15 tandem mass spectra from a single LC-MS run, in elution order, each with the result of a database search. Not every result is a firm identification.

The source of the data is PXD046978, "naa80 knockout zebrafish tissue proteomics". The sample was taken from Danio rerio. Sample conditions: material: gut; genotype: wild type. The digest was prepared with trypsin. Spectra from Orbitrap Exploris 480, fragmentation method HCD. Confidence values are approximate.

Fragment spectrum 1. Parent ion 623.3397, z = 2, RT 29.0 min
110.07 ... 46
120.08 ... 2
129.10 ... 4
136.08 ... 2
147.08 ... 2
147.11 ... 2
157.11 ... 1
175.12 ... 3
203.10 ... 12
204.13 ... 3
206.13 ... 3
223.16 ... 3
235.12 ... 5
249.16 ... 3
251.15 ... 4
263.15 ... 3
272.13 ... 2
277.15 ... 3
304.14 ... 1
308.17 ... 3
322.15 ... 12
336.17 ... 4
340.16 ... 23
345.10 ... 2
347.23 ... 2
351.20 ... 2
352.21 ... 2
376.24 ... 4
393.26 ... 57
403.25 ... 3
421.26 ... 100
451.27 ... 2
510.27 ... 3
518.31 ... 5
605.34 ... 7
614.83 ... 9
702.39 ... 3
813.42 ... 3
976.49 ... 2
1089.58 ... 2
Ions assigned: 175.12 y1 +R, 813.42 y8, 976.49 y9 +Y, 1089.58 y10 +L, 702.39 b6, 157.11 y1-H2O, 614.83 prec-NH3²⁺, 136.08 Imm-Y
Top candidate: RLYPTAPGTNR
Posterior probability: 85%
Explained intensity: 7% | Cleavages seen: 5 of 10 | Observed mass: 1244.665 Da

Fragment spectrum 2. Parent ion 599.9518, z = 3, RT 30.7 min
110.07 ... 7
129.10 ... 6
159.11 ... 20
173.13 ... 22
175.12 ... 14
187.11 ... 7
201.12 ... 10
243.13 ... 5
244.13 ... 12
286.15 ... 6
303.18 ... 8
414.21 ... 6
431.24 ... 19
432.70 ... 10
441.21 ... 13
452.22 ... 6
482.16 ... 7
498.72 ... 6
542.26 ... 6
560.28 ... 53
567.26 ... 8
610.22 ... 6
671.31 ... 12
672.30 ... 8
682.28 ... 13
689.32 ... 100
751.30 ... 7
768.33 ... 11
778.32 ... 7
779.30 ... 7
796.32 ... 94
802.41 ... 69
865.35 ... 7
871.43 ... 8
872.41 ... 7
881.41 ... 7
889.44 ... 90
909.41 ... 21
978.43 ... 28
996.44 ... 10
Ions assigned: 175.12 y1 +R, 303.18 y2 +Q, 431.24 y3 +Q, 560.28 y4 +E, 689.32 y5 +E, 802.41 y6 +L, 889.44 y7 +S, 187.11 b2 +SV, 452.22 b4 +QH, 567.26 b5 +D, 682.28 b6 +D, 796.32 b7 +N, 909.41 b8 +I, 996.44 b9 +S, 498.72 b9²⁺, 286.15 y2-NH3, 414.21 y3-NH3, 542.26 y4-H2O, 671.31 y5-H2O, 871.43 y7-H2O, 872.41 y7-NH3, 778.32 b7-H2O, 779.30 b7-NH3, 978.43 b9-H2O, 159.11 a2, 768.33 a7, 881.41 a8, 173.13 int. IS-CO, 201.12 int. IS, 243.13 int. LE, 482.16 int. HDDN, 110.07 Imm-H
Top candidate: SVQHDDNISLEEQQR
Posterior probability: 99%
Explained intensity: 91% | Cleavages seen: 12 of 14 | Observed mass: 1796.834 Da

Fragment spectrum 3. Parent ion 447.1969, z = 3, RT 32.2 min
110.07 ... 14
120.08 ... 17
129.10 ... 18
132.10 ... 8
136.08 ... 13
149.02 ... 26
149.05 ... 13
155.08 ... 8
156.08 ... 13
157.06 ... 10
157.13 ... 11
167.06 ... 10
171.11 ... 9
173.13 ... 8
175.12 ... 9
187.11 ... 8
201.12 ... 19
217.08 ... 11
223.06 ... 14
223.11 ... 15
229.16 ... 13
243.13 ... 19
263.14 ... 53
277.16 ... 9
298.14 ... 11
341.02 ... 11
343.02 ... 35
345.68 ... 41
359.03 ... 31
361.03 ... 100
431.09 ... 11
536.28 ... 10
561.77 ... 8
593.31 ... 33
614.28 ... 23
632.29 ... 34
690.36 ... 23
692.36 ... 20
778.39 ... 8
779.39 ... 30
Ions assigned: 561.77 y10²⁺, 129.10 y1-H2O, 187.11 y2-NH3, 110.07 Imm-H, 120.08 Imm-F, 136.08 Imm-Y
Top candidate: GC(cam)GFEHDVAYGK
Posterior probability: 60%
Observed mass: 1338.569 Da

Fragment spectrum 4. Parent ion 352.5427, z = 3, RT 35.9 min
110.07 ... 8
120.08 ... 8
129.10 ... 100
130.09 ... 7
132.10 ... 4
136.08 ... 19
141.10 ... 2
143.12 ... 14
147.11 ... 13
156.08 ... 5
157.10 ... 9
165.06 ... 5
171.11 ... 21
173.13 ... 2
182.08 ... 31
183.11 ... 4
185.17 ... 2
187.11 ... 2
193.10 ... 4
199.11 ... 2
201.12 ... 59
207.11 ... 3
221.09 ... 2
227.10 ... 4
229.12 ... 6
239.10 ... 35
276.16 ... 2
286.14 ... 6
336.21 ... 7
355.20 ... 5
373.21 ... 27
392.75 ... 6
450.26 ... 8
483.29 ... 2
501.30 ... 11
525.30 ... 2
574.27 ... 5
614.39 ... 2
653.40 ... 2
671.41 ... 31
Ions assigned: 147.11 y1 +K, 276.16 y2 +E, 373.21 y3 +P, 187.11 y3²⁺, 501.30 y4 +K, 614.39 y5 +I, 671.41 y6 +G, 336.21 y6²⁺, 392.75 y7²⁺ +L, 450.26 y8²⁺ +D, 157.10 b2 +GV, 130.09 y1-NH3, 355.20 y3-H2O, 483.29 y4-H2O, 653.40 y6-H2O, 129.10 a2, 143.12 int. LG-CO, 171.11 int. LG, 199.11 int. PE-CO, 201.12 int. DL-CO, 227.10 int. PE, 229.12 int. DL, 286.14 int. DLG
Top candidate: GVDLGIKPEK
Posterior probability: 99%
Explained intensity: 71% | Cleavages seen: 8 of 9 | Observed mass: 1054.606 Da

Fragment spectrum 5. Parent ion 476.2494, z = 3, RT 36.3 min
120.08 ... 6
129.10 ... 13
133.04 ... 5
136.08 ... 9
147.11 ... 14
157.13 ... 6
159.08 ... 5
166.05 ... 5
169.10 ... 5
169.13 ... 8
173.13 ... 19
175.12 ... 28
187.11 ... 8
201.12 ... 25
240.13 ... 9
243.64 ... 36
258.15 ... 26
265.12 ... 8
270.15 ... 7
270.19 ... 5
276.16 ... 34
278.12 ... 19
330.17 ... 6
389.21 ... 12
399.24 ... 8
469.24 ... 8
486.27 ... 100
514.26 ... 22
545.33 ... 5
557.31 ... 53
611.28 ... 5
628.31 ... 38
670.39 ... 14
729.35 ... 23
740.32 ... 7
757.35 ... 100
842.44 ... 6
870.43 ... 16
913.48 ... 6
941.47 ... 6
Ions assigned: 175.12 y1 +R, 389.21 y3 +VD, 486.27 y4 +P, 243.64 y4²⁺, 557.31 y5 +A, 670.39 y6 +L, 913.48 y8 +NE, 270.19 b2 +RI, 399.24 b3 +E, 514.26 b4 +D, 628.31 b5 +N, 757.35 b6 +E, 870.43 b7 +L, 941.47 b8 +A, 469.24 y4-NH3, 611.28 b5-NH3, 740.32 b6-NH3, 729.35 a6, 842.44 a7, 169.10 int. AP
Top candidate: RIEDNELAPVDR
Posterior probability: 99%
Explained intensity: 68% | Cleavages seen: 9 of 11 | Observed mass: 1425.726 Da

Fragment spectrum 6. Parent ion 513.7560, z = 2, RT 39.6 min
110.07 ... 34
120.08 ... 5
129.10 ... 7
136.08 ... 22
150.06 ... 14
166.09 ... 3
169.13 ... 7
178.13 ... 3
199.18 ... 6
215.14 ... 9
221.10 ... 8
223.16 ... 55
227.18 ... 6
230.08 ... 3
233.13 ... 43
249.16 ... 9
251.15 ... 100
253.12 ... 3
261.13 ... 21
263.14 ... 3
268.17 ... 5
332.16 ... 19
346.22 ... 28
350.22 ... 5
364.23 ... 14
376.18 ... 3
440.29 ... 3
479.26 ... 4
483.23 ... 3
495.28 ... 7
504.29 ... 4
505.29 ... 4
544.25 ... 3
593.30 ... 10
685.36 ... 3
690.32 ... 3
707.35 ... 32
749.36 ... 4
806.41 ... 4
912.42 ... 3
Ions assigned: 150.06 y1 +M, 221.10 y2 +A, 251.15 b2 +HL, 350.22 b3 +V, 479.26 b4 +E, 593.30 b5 +N, 707.35 b6 +N, 806.41 b7 +V, 690.32 b6-NH3, 223.16 a2, 110.07 Imm-H
Top candidate: HLVENNVAM
Posterior probability: 99%
Explained intensity: 52% | Cleavages seen: 7 of 8 | Observed mass: 1025.497 Da

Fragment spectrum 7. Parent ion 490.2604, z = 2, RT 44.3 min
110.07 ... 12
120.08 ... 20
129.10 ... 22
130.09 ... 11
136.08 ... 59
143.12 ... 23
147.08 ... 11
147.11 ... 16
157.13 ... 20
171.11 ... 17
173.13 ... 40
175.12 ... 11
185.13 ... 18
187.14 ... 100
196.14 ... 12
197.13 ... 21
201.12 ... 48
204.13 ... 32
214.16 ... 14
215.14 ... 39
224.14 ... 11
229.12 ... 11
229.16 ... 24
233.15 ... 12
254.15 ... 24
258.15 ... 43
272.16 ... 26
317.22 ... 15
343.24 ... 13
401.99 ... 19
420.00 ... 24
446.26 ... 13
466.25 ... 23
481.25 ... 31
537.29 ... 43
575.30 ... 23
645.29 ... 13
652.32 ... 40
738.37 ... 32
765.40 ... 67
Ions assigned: 147.11 y1 +K, 204.13 y2 +G, 317.22 y3 +L, 446.26 y4 +E, 575.30 y5 +E, 738.37 y6 +Y, 129.10 y1-H2O, 130.09 y1-NH3, 224.14 b2-H2O, 645.29 b5-H2O, 214.16 a2, 481.25 prec-H2O²⁺, 136.08 Imm-Y
Top candidate: QLYEELGK
Posterior probability: 99%
Explained intensity: 28% | Cleavages seen: 6 of 7 | Observed mass: 978.506 Da

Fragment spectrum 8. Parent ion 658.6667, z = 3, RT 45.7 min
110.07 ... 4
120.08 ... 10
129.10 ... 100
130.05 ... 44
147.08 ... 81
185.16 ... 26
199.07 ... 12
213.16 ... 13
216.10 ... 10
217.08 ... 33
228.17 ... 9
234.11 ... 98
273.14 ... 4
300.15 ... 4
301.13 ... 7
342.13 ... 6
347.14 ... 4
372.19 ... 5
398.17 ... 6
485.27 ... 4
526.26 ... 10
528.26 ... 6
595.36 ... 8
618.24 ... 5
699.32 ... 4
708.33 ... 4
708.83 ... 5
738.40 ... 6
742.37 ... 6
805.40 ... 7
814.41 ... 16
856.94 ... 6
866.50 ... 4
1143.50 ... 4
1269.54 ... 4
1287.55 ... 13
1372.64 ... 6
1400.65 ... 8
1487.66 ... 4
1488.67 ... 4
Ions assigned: 147.08 y1 +Q, 234.11 y2 +S, 213.16 b2 +IV, 738.40 b7, 866.50 b8 +K, 742.37 b13²⁺, 814.41 b15²⁺ +SG, 130.05 y1-NH3, 216.10 y2-H2O, 217.08 y2-NH3, 805.40 b15-H2O²⁺, 185.16 a2, 228.17 int. VK, 342.13 int. PDE, 398.17 int. PNGE, 526.26 int. PNGEK, 618.24 int. PDEFE, 120.08 Imm-F
Top candidate: IVKPNGEKPDEFESGISQ
Posterior probability: 90%
Explained intensity: 64% | Cleavages seen: 7 of 17 | Observed mass: 1972.978 Da

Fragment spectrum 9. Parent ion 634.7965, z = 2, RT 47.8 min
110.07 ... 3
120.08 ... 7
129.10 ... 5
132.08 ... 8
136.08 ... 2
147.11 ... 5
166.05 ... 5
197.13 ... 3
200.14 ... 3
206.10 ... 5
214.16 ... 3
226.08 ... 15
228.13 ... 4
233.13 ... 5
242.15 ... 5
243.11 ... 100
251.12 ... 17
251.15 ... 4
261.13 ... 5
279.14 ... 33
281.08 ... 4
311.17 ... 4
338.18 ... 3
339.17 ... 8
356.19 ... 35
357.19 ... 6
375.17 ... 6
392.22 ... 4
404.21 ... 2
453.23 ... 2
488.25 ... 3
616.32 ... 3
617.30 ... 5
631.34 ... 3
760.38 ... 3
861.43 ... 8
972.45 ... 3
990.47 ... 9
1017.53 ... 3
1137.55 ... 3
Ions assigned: 147.11 y1 +K, 404.21 y3 +QQ(deam), 631.34 y5 +NL, 760.38 y6 +E, 861.43 y7 +T, 990.47 y8 +E, 1137.55 y9 +F, 129.10 y1-H2O, 251.12 a2, 120.08 Imm-F
Top candidate: MFETENLQQ(deam)K
Posterior probability: 60%
Also possible: MFETENLQ(deam)QK, 35%
Observed mass: 1267.578 Da

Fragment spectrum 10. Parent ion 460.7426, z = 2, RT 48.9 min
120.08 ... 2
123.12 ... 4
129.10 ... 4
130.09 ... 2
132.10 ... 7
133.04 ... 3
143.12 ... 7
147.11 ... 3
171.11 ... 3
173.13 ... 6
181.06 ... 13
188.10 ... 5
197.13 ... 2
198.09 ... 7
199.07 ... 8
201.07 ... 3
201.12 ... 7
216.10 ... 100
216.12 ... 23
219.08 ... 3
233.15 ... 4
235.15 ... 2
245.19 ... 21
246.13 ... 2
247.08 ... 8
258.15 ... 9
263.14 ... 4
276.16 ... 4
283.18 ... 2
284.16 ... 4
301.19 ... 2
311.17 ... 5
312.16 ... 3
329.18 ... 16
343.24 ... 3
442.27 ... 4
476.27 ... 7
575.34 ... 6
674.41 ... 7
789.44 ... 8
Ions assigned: 147.11 y1 +K, 276.16 y2 +E, 476.27 y4 +SI, 575.34 y5 +V, 674.41 y6 +V, 789.44 y7 +D, 247.08 b2 +MD, 129.10 y1-H2O, 130.09 y1-NH3, 258.15 y2-H2O, 219.08 a2
Top candidate: MDVVSIEK
Posterior probability: 99%
Explained intensity: 18% | Cleavages seen: 6 of 7 | Observed mass: 919.471 Da

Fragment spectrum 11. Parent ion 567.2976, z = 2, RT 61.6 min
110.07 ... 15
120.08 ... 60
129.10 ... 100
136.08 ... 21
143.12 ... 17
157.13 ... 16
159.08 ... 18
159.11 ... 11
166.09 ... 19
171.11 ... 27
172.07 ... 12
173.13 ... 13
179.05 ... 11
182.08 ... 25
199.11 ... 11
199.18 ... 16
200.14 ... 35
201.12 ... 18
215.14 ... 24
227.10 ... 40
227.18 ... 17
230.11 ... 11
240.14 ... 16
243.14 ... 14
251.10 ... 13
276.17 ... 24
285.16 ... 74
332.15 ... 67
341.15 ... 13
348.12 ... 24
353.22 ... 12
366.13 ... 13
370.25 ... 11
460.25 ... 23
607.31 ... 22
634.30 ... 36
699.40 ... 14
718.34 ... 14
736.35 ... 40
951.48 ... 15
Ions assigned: 332.15 y3 +PES, 460.25 y4 +K, 607.31 y5 +F, 736.35 y6 +E, 171.11 b2 +LG, 285.16 b3 +N, 718.34 y6-H2O, 143.12 a2, 120.08 Imm-F
Top candidate: LGNIEFKPES
Posterior probability: 99%
Explained intensity: 35% | Cleavages seen: 6 of 9 | Observed mass: 1132.581 Da

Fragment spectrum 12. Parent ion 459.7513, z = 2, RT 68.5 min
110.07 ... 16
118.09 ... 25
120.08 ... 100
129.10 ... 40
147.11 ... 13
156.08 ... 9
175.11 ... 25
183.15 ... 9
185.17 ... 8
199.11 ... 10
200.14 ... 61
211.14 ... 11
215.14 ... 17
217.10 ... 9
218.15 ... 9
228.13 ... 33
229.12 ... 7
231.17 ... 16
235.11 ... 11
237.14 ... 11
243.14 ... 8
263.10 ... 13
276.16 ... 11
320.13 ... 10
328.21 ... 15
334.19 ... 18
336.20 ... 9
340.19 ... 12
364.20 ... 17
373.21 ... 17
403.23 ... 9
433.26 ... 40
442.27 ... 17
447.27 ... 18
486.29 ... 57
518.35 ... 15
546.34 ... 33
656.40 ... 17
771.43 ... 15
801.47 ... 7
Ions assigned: 147.11 y1 +K, 276.16 y2 +E, 486.29 y4 +PL, 656.40 y6 +GI, 771.43 y7 +D, 263.10 b2 +FD, 320.13 b3 +G, 129.10 y1-H2O, 235.11 a2, 340.19 int. PLE, 120.08 Imm-F
Top candidate: FDGIPLEK
Posterior probability: 99%
Explained intensity: 38% | Cleavages seen: 6 of 7 | Observed mass: 917.488 Da

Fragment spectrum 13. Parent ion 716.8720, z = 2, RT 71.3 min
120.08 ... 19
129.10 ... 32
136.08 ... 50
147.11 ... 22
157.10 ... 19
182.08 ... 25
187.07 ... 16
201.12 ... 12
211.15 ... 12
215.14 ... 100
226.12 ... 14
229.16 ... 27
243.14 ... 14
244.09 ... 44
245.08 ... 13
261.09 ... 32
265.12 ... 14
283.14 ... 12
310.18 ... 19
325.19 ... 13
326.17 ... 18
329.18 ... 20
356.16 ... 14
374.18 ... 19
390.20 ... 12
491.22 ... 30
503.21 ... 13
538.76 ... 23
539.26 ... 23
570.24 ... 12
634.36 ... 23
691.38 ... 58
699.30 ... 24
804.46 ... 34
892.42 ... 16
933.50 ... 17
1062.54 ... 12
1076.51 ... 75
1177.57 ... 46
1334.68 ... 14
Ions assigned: 147.11 y1 +K, 310.18 y2 +Y, 634.36 y5 +PQV, 691.38 y6 +G, 804.46 y7 +L, 933.50 y8 +E, 1062.54 y9 +E, 1177.57 y10 +D, 157.10 b2 +VG, 129.10 a2, 283.14 int. GPQ, 325.19 int. PQV, 136.08 Imm-Y
Top candidate: VGVDEELGPQVYK
Posterior probability: 99%
Explained intensity: 35% | Cleavages seen: 9 of 12 | Observed mass: 1431.729 Da

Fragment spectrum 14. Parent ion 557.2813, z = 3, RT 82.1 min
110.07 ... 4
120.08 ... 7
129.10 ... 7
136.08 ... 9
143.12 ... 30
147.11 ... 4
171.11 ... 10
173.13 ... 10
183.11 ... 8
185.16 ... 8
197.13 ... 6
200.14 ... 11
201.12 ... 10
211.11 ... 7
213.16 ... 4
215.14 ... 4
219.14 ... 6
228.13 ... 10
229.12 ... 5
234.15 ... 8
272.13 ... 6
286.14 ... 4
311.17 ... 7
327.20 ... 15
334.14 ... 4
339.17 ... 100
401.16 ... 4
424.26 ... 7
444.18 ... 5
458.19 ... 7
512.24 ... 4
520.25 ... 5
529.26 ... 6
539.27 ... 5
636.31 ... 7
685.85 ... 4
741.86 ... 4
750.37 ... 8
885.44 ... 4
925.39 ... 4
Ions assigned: 147.11 y1 +K, 234.15 y2 +S, 636.31 y11²⁺, 685.85 y12²⁺ +V, 750.37 y13²⁺ +E, 171.11 b2 +GL, 129.10 y1-H2O, 215.14 y4-NH3²⁺, 741.86 y13-NH3²⁺, 143.12 a2, 110.07 Imm-H
Top candidate: GLEVSDHELDEVISK
Posterior probability: 80%
Observed mass: 1668.822 Da

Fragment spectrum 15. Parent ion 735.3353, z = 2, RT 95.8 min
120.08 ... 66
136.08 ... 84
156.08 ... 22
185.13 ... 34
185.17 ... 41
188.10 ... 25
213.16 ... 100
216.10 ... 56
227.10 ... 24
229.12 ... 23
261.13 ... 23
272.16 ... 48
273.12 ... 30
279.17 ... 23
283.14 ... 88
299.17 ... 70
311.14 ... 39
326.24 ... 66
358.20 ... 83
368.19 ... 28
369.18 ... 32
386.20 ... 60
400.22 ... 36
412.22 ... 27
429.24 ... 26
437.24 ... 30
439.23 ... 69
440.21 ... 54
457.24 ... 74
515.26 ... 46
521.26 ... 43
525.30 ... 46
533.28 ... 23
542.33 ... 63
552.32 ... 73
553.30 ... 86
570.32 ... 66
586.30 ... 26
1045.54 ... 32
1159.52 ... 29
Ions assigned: 156.08 y1 +H, 515.26 y4 +PYV, 586.30 y5 +A, 1159.52 y10, 311.14 b2 +YF, 283.14 a2, 120.08 Imm-F, 136.08 Imm-Y
Top candidate: YFEVTDEAPYVH
Posterior probability: 75%
Observed mass: 1468.656 Da